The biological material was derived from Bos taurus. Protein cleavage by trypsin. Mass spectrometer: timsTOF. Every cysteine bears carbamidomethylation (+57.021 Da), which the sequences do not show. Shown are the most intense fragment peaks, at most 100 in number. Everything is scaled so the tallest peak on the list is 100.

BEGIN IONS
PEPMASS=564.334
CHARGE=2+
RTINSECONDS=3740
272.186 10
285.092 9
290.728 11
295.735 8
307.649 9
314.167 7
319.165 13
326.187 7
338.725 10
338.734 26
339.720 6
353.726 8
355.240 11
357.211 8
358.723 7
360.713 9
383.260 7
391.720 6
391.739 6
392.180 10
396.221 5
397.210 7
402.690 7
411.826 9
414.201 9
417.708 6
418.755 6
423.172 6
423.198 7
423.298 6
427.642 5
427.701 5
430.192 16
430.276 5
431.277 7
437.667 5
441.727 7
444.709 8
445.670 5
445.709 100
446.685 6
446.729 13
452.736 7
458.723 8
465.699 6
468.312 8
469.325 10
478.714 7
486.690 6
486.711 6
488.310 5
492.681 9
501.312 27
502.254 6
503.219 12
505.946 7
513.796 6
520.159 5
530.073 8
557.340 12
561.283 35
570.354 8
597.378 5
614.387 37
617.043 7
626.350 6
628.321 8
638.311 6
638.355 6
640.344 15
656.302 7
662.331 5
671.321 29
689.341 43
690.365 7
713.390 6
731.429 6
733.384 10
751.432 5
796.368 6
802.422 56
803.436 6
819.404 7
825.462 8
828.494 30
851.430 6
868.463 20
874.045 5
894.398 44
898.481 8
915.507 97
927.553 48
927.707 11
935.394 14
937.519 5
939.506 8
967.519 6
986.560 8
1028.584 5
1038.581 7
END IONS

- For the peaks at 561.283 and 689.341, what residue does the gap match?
  The gap amounts to 128.058; the matching residue is glutamine (Q) at residue mass 128.059.

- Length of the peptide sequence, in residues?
  10 residues.

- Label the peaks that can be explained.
  y5	561.283
y6	689.341
y7	802.422
y8	915.507
y9	1028.584
y4-H2O	430.192
y8-NH3	898.481
internal LLLQ	468.312

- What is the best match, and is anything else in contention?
  VLLLQLEDGK 0.99